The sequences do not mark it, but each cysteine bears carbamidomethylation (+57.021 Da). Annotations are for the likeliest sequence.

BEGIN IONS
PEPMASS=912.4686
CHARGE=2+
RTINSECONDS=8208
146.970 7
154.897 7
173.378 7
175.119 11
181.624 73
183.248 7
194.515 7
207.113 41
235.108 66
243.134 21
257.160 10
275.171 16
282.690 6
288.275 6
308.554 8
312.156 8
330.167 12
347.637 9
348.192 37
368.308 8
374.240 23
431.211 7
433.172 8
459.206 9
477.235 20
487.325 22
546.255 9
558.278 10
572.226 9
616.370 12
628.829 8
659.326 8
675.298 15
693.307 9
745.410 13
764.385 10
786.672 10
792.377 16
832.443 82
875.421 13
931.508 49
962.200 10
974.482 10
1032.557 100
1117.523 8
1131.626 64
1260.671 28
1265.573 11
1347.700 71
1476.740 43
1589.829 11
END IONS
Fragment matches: y2 +QK (275.171) | y3 +V (374.240) | y4 +L (487.325) | y5 +E (616.370) | y6 +E (745.410) | y7 +S (832.443) | y8 +V (931.508) | y9 +T (1032.557) | y10 +V (1131.626) | y11 +E (1260.671) | y12 +S (1347.700) | y13 +E (1476.740) | y14 +L (1589.829) | b2 +AY (235.108) | b3 +L (348.192) | b4 +E (477.235) | b6 +SE (693.307) | b7 +V (792.377) | y2-H2O (257.160) | b5-H2O (546.255) | b6-H2O (675.298) | b8-H2O (875.421) | b9-H2O (974.482) | a2 (207.113) | a7 (764.385) | LE internal (243.134) | LES-H2O internal (312.156) | LES internal (330.167) | LESE internal (459.206)
Possible peptides: {"AYLESEVTVSEELVQK": "99%"}
Mods: none; Monoisotopic mass: 1822.9200 Da; Precursor mass error: +1.4 ppm

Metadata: Sample species: Cricetulus griseus. Conditions of this sample: strain: CHO-K1GS (non-antibody producing); material: cell pellet; medium: CD FortiCHO with 4 mM L-glutamine; treatment: cycloheximide before harvest; dose: 100 µg/ml for 5 min; time: 96 h (exponential phase). The protein sample was treated with trypsin for digestion. Fragmentation was carried out by HCD, with Orbitrap Eclipse as the instrument.